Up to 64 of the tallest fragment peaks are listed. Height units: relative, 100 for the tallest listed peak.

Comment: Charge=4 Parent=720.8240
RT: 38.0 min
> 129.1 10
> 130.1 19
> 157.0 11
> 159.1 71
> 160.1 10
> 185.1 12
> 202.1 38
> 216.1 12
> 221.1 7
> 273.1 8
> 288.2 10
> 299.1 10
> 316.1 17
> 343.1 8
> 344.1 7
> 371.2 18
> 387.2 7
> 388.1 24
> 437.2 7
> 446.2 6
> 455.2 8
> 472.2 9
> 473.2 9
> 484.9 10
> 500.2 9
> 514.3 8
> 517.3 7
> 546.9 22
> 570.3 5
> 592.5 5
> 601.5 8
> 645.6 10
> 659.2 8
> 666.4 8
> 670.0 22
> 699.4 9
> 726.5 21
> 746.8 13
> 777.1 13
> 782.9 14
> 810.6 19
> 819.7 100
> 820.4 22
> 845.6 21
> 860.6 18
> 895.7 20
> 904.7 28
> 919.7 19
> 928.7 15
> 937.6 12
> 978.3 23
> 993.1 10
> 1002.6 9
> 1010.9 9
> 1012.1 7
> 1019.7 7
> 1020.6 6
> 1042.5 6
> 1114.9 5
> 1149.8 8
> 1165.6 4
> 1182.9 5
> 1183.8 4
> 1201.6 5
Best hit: SNWEAGNTFTC[Dioxidation]SVLHEGLHNHHTEK
Conf.: fairly high
Modified residues: dioxidation on C11; Formula: C122H178N38O42S; Calculated monoisotopic mass: 2879.2682 Da; Error: -0.4 ppm; Cleavages seen: 11 of 24; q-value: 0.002
Explained peaks: 819.7 is y14^2, 159.1 is immonium W, 202.1 is b2, 904.7 is b16^2, 388.1 is b3, 546.9 is y14^3, 670.0 is y11^2, 726.5 is y12^2, 810.6 is y14-H2O^2, 130.1 is y1-NH3, 937.6 is y16^2, 185.1 is b2-NH3, 129.1 is y1-H2O, 484.9 is y12^3, 500.2 is b4-NH3, 1010.9 is y17^2, 601.5 is y10^2, 514.3 is y4, 517.3 is b4, 1201.6 is y10, 570.3 is b5-H2O, 1182.9 is y21^2

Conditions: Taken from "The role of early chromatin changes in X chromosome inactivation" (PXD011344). Derived from Mus musculus. Recorded for this sample: strain: TX1072 female embryonic stem cell line or derived clone; material: embryonic stem cell nuclear extract; extract: anti-FLAG immunoprecipitation, on-bead digest. The proteins were cleaved with trypsin. Instrument used: Orbitrap Fusion. Fragmentation used: HCD. The fragment scans are low resolution (about ±0.5 m/z).